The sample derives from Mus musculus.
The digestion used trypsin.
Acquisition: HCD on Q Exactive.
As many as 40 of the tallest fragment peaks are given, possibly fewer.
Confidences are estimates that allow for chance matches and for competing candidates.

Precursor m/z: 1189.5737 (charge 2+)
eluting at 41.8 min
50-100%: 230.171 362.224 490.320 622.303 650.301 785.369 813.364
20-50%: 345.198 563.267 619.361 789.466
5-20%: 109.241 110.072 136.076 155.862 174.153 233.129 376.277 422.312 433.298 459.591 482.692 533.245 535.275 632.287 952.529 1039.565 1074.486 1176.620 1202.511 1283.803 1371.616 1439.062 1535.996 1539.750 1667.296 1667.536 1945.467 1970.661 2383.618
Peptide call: [TMT6plex]-DW[Dioxidation]SYPYEHSYGLEGGK[TMT6plex] (good, 90%)
Theoretical neutral mass: 2377.1268 Da; Precursor error: +2.5 ppm; Share of listed intensity explained: 76%; Bonds covered: 12 of 15; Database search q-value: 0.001
Fragment assignments:
Imm-H: 110.072
Imm-Y: 136.076
cleaved tag: 230.171
b1: 345.198
y1: 376.277
y2: 433.298
y3: 490.320
a2: 535.275
b2: 563.267
y4: 619.361
a3: 622.303
b3-18: 632.287
b3: 650.301
a4: 785.369
y6: 789.466
b4: 813.364
y7: 952.529
y8: 1039.565
y9: 1176.620
b7: 1202.511